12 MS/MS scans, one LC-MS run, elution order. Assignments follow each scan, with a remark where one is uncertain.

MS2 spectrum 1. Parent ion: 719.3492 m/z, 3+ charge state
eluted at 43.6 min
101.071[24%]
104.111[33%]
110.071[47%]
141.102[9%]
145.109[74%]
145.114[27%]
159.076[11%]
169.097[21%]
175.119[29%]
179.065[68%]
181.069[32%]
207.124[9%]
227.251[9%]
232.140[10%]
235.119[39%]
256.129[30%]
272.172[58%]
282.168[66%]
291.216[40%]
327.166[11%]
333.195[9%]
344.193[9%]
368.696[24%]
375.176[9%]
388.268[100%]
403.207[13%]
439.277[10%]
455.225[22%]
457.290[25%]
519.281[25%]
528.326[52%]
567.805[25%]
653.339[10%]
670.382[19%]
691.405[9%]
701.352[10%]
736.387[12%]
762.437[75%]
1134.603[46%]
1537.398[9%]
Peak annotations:
291.216: y1 +K(itraq4)
388.268: y2 +P
282.168: b1 +(itraq4)-H
736.387: b6
368.696: b6^2
457.290: y3-98
528.326: y4-98
333.195: y5-98^2
762.437: y6-98
1134.603: y10-98
567.805: y10-98^2
519.281: b4-18
403.207: b7-18^2
141.102: int PA-28
159.076: int AS
169.097: int PA
207.124: int PH-28
235.119: int PH
256.129: int PAS
327.166: int PASA
455.225: int PASAQ
101.071: imm Q
110.071: imm H
145.109: cleaved tag
Suggested sequence: (itraq4)-HPASAQSTPSSTPHAS(ph)PK(itraq4) [0.99]
Share of listed intensity explained: 70%

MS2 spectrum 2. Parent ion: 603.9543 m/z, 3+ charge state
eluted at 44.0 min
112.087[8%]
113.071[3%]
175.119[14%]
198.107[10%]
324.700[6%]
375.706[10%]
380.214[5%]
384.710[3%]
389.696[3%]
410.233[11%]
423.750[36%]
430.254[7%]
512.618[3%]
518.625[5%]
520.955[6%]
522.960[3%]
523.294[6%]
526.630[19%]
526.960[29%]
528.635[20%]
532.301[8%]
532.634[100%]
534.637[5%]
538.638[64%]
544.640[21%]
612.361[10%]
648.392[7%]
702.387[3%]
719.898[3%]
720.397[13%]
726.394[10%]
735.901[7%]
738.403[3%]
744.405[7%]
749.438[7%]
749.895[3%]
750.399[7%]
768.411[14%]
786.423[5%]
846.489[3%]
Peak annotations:
175.119: y1 +R
648.392: y4 +SK(itraq4)N
324.700: y4^2
749.438: y5 +T
846.489: y6 +P
423.750: y6^2
430.254: b2 +(itraq4)-RE
612.361: b4-98
112.087: imm R-17
Suggested sequence: (itraq4)-REIS(ph)SS(ph)PTSK(itraq4)NR [0.50]; else (itraq4)-REISS(ph)S(ph)PTSK(itraq4)NR [0.25]; else (itraq4)-REIS(ph)S(ph)SPTSK(itraq4)NR [0.20]
Localization is not certain.
Species: Mus musculus

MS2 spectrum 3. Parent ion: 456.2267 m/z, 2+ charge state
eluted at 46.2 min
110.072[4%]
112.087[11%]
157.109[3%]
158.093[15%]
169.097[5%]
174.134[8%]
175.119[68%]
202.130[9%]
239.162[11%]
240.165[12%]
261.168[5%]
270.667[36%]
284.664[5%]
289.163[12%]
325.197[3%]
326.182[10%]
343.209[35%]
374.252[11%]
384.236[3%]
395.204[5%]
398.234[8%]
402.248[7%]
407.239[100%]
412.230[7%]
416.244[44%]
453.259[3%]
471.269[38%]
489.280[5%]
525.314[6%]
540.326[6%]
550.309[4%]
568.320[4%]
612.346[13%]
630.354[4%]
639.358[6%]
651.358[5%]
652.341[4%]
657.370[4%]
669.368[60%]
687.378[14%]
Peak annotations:
175.119: y1 +R
343.209: y3 +PA
202.130: b1 +(itraq4)-G
289.163: b2 +S
402.248: b3 +L
157.109: y1-18
158.093: y1-17
325.197: y3-18
326.182: y3-17
412.230: y4-98
525.314: y5-98
612.346: y6-98
384.236: b3-18
471.269: b4-98
568.320: b5-98
639.358: b6-98
174.134: a1
261.168: a2
374.252: a3
407.239: p-98^2
169.097: int PA
112.087: imm R-17
Suggested sequence: (itraq4)-GSLS(ph)PAR [0.99]
Share of listed intensity explained: 62%

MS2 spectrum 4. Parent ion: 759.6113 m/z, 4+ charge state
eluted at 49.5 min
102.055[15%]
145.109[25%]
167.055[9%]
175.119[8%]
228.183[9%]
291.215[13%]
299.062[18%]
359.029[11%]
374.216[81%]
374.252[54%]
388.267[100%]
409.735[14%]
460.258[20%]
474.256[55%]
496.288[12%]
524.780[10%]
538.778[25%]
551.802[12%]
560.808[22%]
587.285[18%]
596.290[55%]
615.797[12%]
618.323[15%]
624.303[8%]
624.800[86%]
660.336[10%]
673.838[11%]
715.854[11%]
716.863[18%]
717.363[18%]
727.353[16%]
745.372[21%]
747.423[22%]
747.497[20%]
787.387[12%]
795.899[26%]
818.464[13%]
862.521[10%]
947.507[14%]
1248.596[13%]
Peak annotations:
291.215: y1 +K(itraq4)
388.267: y2 +P
747.497: y4 +SK(itraq4)
374.252: y4^2
862.521: y5 +D
496.288: y6^2 +E
560.808: y7^2 +E
618.323: y8^2 +D
747.423: b4
374.216: b4^2
818.464: b5 +A
409.735: b5^2
947.507: b6 +E
474.256: b6^2
538.778: b7^2 +E
596.290: b8^2 +D
1248.596: b9 +G
624.800: b9^2
551.802: y7-18^2
673.838: y9-17^2
716.863: y10-98^2
745.372: y11-98^2
795.899: y12-98^2
587.285: b8-18^2
615.797: b9-18^2
715.854: b11-18^2
102.055: imm E
145.109: cleaved tag
717.363: y10-98^2 iso1
Suggested sequence: (itraq4)-QK(itraq4)SDAEEDGVTGS(ph)QDEEDSK(itraq4)PK(itraq4) [0.80]; else (itraq4)-QK(itraq4)SDAEEDGVT(ph)GSQDEEDSK(itraq4)PK(itraq4) [0.20]
Localization is not certain.
Species: Mus musculus

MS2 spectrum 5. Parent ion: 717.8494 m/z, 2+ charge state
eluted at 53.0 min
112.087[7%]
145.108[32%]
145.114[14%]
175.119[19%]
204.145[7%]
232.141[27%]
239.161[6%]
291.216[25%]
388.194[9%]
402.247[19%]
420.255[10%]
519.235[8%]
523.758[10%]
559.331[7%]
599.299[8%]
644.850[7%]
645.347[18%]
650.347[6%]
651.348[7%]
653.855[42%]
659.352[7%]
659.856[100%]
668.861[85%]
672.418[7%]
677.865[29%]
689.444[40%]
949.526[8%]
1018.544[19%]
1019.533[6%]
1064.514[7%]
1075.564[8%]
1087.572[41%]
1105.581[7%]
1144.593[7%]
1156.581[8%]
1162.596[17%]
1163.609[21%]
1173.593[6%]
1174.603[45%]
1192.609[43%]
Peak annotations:
291.216: y1 +K(itraq4)
420.255: y2 +E
689.444: y4 +IR
949.526: y6 +ME
232.141: b1 +(itraq4)-S
402.247: y2-18
559.331: y3-17
672.418: y4-17
1018.544: y7-98
1105.581: y8-98
388.194: b3-98
519.235: b4-98
523.758: b8-98^2
204.145: a1
668.861: p-98^2
112.087: imm R-17
145.108: cleaved tag
Suggested sequence: (itraq4)-SSS(ph)MEIREK(itraq4) [0.75]; else (itraq4)-SS(ph)SMEIREK(itraq4) [0.20]
Localization is not certain.
Species: Mus musculus

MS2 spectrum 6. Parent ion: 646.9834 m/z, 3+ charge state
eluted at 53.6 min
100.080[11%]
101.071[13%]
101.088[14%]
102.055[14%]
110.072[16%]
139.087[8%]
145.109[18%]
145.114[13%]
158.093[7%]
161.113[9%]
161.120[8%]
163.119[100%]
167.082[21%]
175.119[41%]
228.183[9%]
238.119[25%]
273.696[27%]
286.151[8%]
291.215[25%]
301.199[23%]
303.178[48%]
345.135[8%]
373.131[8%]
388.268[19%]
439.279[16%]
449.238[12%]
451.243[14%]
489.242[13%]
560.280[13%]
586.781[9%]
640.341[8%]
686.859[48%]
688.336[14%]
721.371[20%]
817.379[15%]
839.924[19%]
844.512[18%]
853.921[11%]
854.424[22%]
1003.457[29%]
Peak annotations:
175.119: y1 +R
303.178: y2 +Q
489.242: y4 +GE
560.280: y5 +A
688.336: y6 +Q
817.379: y7 +E
1003.457: y8 +W
686.859: y10^2 +PK(itraq4)
158.093: y1-17
286.151: y2-17
721.371: y11-98^2
301.199: a2
101.071: imm Q
102.055: imm E
145.109: cleaved tag
Suggested sequence: (itraq4)-SPAS(ph)PK(itraq4)WEQAGEQR [0.80]; else (itraq4)-S(ph)PASPK(itraq4)WEQAGEQR [0.15]
Localization is not certain.
Species: Mus musculus

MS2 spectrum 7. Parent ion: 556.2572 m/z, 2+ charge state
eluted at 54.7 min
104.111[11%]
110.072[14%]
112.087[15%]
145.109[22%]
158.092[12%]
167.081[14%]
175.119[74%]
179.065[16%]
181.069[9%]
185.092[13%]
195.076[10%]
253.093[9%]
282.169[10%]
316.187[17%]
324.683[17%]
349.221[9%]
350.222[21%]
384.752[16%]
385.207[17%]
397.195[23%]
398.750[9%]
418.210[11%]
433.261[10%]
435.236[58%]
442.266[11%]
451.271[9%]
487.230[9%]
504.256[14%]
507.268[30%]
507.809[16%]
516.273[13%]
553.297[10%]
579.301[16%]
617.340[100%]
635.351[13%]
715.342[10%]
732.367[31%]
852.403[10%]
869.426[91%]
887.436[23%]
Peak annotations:
175.119: y1 +R
435.236: y3 +PY
282.169: b1 +(itraq4)-H
397.195: b2 +D
158.092: y1-17
418.210: y3-17
504.256: y4-98
617.340: y5-98
732.367: y6-98
579.301: b4-98
507.268: p-98^2
110.072: imm H
112.087: imm R-17
145.109: cleaved tag
Suggested sequence: (itraq4)-HDLS(ph)PYR [0.99]
Share of listed intensity explained: 51% | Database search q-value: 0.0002 | Species: Mus musculus

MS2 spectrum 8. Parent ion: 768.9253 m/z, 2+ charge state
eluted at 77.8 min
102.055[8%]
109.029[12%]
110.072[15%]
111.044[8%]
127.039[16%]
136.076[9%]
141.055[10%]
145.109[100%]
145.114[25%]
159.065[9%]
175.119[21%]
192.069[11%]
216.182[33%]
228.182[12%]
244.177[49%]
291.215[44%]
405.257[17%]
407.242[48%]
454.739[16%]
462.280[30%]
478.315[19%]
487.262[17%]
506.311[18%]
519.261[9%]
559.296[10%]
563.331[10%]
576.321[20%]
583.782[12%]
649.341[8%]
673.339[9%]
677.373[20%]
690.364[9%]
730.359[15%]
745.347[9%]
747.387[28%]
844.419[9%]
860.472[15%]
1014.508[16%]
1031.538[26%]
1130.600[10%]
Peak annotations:
291.215: y1 +K(itraq4)
405.257: y2 +N
462.280: y3 +G
576.321: y4 +N
690.364: y5 +N
747.387: y6 +G
860.472: y7 +L
1031.538: y9 +GN
1130.600: y10 +V
244.177: b1 +(itraq4)-V
407.242: b2 +Y
506.311: b3 +V
563.331: b4 +G
677.373: b5 +N
559.296: y4-17
673.339: y5-17
730.359: y6-17
1014.508: y9-17
216.182: a1
478.315: a3
136.076: imm Y
145.109: cleaved tag
Suggested sequence: (itraq4)-VYVGNLGNNGNK(itraq4) [0.99]
Share of listed intensity explained: 71% | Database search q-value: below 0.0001 | Species: Mus musculus

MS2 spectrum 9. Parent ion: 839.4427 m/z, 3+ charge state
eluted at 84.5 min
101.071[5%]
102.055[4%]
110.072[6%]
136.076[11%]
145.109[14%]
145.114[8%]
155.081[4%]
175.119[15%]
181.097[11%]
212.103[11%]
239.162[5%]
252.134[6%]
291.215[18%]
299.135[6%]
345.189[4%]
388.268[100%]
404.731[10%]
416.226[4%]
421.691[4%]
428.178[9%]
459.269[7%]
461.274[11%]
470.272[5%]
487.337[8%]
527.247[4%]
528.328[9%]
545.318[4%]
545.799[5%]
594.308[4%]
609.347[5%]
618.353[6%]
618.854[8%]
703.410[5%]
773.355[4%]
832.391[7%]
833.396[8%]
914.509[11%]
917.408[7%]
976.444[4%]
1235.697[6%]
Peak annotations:
291.215: y1 +K(itraq4)
388.268: y2 +P
487.337: y3 +V
703.410: y5 +SE
914.509: y7 +PN
404.731: b6-98^2
461.274: b7-98^2
594.308: b9-18^2
1235.697: b10-98
618.353: b10-98^2
212.103: int PN
299.135: int PNS
345.189: int STR
428.178: int PNSE
527.247: int PNSEV
101.071: imm Q
102.055: imm E
110.072: imm H
145.109: cleaved tag
618.854: b10-98^2 iso1
Suggested sequence: (itraq4)-IHSTRS(ph)LVSQPTAPNSEVPK(itraq4) [0.40]; else (itraq4)-IHS(ph)TRSLVSQPTAPNSEVPK(itraq4) [0.30]; else (itraq4)-IHST(ph)RSLVSQPTAPNSEVPK(itraq4) [0.15]
Localization is not certain.
Species: Mus musculus

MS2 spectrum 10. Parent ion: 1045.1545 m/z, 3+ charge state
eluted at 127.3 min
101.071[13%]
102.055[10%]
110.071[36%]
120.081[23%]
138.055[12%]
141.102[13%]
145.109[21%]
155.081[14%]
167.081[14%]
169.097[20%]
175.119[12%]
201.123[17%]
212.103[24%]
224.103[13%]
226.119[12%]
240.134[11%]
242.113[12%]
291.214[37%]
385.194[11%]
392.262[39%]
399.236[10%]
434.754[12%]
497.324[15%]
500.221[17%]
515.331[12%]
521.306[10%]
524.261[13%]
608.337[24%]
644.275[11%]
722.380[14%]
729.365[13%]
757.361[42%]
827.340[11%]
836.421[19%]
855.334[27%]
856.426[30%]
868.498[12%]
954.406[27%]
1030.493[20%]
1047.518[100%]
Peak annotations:
291.214: y1 +K(itraq4)
392.262: y2 +T
521.306: y3 +E
608.337: y4 +S
722.380: y5 +N
836.421: y6 +N
1047.518: y8 +PN
524.261: y8^2
855.334: b7
954.406: b8 +V
1030.493: y8-17
385.194: b3-98
500.221: b4-98
644.275: b6-98
757.361: b7-98
856.426: b8-98
827.340: a7
201.123: int SI
212.103: int PN
102.055: imm E
145.109: cleaved tag
Suggested sequence: (itraq4)-NGS(ph)DSGLVGSGSSISDLESLPNNNSETK(itraq4) [0.75]; else (itraq4)-NGSDS(ph)GLVGSGSSISDLESLPNNNSETK(itraq4) [0.15]
Localization is not certain.
Species: Mus musculus

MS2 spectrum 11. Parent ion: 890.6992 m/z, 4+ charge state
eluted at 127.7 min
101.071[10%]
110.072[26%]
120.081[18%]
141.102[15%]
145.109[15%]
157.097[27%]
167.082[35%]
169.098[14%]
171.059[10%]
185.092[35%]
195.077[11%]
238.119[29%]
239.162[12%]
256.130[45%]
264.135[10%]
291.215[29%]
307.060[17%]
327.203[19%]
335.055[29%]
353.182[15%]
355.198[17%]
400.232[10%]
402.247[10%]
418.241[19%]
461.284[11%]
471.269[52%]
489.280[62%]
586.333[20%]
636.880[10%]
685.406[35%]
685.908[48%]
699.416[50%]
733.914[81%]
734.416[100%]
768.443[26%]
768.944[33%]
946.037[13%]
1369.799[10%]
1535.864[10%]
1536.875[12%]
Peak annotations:
291.215: y1 +K(itraq4)
636.880: y9^2
1369.799: y10 +P
685.406: y10^2
418.241: b3 +(itraq4)-VSS
489.280: b4 +A
586.333: b5 +P
699.416: b6 +I
402.247: y2-17
768.443: y12-98^2
400.232: b3-18
471.269: b4-18
461.284: a4
238.119: int SAP-18
256.130: int SAP
353.182: int PSPA
355.198: int PSAV
101.071: imm Q
145.109: cleaved tag
685.908: y10^2 iso1
768.944: y12-98^2 iso1
Suggested sequence: (itraq4)-VSSAPIPC(cam)PS(ph)PSPAPSAVPS(ph)PPK(itraq4)NVAAEQK(itraq4) [0.50]; else (itraq4)-VSSAPIPC(cam)PSPS(ph)PAPSAVPS(ph)PPK(itraq4)NVAAEQK(itraq4) [0.30]; else (itraq4)-VSSAPIPC(cam)PSPSPAPS(ph)AVPS(ph)PPK(itraq4)NVAAEQK(itraq4) [0.05]
Localization is not certain.
Species: Mus musculus

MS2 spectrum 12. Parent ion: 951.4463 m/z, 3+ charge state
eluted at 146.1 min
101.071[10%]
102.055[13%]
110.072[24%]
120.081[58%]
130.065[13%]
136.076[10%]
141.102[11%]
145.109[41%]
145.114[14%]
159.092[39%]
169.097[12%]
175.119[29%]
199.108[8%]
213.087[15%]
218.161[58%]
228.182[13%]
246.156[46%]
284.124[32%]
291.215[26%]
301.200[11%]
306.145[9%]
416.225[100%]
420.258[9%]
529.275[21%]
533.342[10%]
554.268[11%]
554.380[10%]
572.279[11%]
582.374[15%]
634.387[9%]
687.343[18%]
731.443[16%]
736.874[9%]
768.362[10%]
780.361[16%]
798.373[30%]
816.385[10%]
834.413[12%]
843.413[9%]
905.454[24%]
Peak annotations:
175.119: y1 +R
416.225: y4 +PGS
246.156: b1 +(itraq4)-T
529.275: b4 +PAD
687.343: b6 +TG
834.413: b7 +F
905.454: b8 +A
572.279: y6-98
798.373: y8-98
218.161: a1
141.102: int PA-28
169.097: int PA
213.087: int PD
284.124: int PAD
306.145: int TGF
102.055: imm E
120.081: imm F
136.076: imm Y
159.092: imm W
145.109: cleaved tag
Suggested sequence: (itraq4)-TPADTGFAFPDWAYK(itraq4)PESS(ph)PGSR [0.75]; else (itraq4)-TPADTGFAFPDWAYK(itraq4)PES(ph)SPGSR [0.10]
Localization is not certain.
Species: Mus musculus

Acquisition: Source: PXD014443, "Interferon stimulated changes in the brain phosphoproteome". The sample was prepared from Mus musculus. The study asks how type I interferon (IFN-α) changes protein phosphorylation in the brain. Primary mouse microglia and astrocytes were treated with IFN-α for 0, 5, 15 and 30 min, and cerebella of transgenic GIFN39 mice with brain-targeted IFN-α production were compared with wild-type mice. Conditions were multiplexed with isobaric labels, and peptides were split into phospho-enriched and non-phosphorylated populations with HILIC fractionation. Conditions of this sample: material: primary astrocytes; extract: singly phosphorylated peptides; fraction: 2. Enzyme: trypsin. The instrument was Q Exactive.